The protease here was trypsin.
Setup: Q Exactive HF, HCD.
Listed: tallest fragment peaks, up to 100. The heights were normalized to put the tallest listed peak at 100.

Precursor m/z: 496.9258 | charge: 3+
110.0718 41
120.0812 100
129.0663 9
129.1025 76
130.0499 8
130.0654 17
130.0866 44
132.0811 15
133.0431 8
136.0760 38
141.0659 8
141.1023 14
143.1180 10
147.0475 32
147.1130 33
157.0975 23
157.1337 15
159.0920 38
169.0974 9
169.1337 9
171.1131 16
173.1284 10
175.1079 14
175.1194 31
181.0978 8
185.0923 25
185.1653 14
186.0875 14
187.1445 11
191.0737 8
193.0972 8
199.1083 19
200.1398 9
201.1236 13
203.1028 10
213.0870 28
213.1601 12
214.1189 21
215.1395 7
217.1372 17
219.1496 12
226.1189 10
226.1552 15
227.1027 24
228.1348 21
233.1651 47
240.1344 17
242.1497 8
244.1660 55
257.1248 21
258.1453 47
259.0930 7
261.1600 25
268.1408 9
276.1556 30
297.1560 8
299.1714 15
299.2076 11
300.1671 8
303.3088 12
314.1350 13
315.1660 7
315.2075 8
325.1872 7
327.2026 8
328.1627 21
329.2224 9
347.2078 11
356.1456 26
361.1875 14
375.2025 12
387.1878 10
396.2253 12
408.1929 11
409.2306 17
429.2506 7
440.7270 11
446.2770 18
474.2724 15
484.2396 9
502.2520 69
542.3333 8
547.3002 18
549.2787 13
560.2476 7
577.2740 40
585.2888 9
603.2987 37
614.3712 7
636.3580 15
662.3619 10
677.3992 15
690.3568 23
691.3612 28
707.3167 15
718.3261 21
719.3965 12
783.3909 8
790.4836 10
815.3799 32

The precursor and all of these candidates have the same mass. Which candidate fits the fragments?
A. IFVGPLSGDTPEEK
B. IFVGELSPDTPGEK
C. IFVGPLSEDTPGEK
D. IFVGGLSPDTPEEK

Answer: D
For the b and y ions, the match counts are 7 for A, 3 for B, 3 for C and 10 for D.

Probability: 0.99
Explained peaks: imm(F) 120.0812, y_1-H2O 129.1025, y_1-NH3 130.0866, y_1 147.1130, y_3^2 203.1028, int VGG 214.1189, int GGL 228.1348, a_2 233.1651, y_2-H2O 258.1453, b_2 261.1600, y_2 276.1556, int PDT 314.1350, int GGLS 315.1660, int VGGL 327.2026, int PEE 356.1456, int FVGG 361.1875, y_3-H2O 387.1878, y_7^2 408.1929, a_5 446.2770, b_5 474.2724, y_4-H2O 484.2396, y_4 502.2520, y_5-H2O 585.2888, y_5 603.2987, y_6 718.3261, y_7 815.3799